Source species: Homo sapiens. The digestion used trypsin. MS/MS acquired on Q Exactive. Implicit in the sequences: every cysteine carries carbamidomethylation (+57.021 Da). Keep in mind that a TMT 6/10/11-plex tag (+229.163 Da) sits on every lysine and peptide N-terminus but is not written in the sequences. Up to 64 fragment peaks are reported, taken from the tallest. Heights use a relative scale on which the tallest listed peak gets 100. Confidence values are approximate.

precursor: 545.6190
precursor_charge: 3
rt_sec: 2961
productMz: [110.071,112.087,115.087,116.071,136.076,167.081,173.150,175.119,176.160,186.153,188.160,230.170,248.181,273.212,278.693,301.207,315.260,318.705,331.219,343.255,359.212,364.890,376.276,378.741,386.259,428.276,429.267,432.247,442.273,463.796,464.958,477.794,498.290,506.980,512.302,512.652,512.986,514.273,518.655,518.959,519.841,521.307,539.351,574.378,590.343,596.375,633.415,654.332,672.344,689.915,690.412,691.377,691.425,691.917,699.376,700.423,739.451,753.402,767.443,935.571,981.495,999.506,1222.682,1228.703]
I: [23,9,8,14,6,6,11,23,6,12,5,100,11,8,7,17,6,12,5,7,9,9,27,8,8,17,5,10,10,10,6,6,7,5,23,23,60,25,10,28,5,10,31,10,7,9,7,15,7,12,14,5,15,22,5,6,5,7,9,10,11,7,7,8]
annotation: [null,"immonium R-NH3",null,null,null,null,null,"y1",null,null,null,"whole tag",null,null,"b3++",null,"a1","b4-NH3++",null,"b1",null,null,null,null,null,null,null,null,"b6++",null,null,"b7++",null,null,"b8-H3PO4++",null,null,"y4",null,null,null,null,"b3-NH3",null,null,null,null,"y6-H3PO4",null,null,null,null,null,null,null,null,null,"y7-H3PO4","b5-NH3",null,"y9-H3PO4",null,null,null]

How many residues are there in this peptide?
The peptide has 12 residues.

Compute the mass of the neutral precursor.
A neutral mass of 1633.835 Da follows from (m/z − 1.00728) × 3.

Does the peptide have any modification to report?
Affirmative: phosphorylation on S8.

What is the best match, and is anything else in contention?
IGRPMVAS[+79.9663]PNQR
Confidence in the match: confident, 99%
Next best: none

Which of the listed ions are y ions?
y1 and y4.

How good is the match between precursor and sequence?
Theory gives m/z 545.6182; the error is then +1.5 ppm.

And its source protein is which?
Isoform 6 of Ankyrin repeat and KH domain-containing protein 1 (ANKHD1, Q8IWZ3-6), residues 2549 to 2560.